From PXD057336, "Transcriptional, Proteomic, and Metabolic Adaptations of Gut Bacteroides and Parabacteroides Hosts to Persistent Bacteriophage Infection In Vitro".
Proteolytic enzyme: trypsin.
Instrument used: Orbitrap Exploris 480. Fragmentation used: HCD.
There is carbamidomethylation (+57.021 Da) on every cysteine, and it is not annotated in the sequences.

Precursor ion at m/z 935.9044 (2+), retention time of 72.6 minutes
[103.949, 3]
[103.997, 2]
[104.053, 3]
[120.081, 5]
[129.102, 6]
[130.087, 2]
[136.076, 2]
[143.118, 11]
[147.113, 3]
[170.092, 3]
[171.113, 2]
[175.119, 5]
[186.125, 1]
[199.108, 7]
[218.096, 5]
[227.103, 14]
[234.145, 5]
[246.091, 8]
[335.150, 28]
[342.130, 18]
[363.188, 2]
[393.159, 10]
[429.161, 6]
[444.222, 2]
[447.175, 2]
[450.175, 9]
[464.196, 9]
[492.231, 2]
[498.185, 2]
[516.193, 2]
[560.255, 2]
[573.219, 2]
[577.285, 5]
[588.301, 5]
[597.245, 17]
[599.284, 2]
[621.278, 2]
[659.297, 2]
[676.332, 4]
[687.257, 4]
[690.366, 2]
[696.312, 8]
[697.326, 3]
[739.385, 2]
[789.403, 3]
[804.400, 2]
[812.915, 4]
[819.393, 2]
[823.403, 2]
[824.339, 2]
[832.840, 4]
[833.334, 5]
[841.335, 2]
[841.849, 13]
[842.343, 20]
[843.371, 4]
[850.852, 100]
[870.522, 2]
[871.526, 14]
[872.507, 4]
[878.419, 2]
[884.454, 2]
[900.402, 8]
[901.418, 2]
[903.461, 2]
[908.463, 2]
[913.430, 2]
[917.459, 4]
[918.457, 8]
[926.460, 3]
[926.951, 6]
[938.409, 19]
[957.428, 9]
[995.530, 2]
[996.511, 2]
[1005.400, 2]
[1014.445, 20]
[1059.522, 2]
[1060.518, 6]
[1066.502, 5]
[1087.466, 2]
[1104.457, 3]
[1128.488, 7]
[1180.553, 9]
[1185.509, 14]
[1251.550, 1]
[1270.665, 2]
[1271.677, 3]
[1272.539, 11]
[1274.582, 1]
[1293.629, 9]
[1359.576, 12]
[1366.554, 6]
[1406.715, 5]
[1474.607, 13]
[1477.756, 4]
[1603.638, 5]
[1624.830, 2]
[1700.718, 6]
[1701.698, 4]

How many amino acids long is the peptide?
The peptide is 18 residues long.

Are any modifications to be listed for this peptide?
No, none.

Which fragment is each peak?
ion	m/z
imm(F)	120.08
a2	143.12
b2	171.11
y1	175.12
int PE-CO	199.11
int PE	227.10
y2	335.15
int PED	342.13
int PEDS	429.16
y3	450.18
int PEDSS	516.19
int PEDSSG	573.22
y4	597.25
y5	696.31
y16-H2O(2+)	841.85
y16-NH3(2+)	842.34
y16(2+)	850.85
y7	900.40
y8	957.43
y9	1014.45
y10	1128.49
y11	1185.51
y12	1272.54
y13	1359.58
y14	1474.61
y15	1603.64

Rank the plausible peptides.
1. GIPEDSSGNGGGFVFDCR (99%)

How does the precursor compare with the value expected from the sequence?
The calculated m/z is 935.9049, so the error is -0.5 ppm.